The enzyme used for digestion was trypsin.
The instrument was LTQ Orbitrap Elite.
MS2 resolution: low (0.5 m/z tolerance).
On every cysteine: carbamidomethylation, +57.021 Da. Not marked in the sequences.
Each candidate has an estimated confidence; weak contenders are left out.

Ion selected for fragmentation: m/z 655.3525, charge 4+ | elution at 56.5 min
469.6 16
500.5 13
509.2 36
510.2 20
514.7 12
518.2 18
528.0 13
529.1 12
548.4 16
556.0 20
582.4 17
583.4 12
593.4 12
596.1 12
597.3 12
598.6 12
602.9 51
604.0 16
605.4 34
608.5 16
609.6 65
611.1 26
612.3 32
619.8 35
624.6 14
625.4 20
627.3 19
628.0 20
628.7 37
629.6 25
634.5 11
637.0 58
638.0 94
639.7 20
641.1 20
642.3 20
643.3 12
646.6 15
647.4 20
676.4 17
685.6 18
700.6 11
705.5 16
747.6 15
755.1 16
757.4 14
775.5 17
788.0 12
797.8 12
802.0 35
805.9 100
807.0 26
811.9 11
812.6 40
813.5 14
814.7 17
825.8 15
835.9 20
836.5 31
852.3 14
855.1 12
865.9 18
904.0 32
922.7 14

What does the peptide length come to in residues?
Peptide length = 22 residues.

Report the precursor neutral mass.
The m/z less the proton mass (1.00728), all multiplied by 4, is 2617.381 Da.

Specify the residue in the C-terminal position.
K = lysine.

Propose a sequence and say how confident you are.
  IANEKEKPVTVNYDELVKSWQK, 99%

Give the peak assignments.
548.4 [y4] | 602.9 [y15³⁺] | 605.4 [b11²⁺] | 676.4 [y5] | 705.5 [y11²⁺] | 755.1 [y12²⁺] | 775.5 [y6] | 805.9 [y13²⁺] | 855.1 [y14²⁺] | 865.9 [b15²⁺] | 922.7 [b16²⁺]

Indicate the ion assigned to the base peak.
The signal at m/z 805.9 is annotated y13²⁺: the last 13 residues (TVNYDELVKSWQK), charge 2+.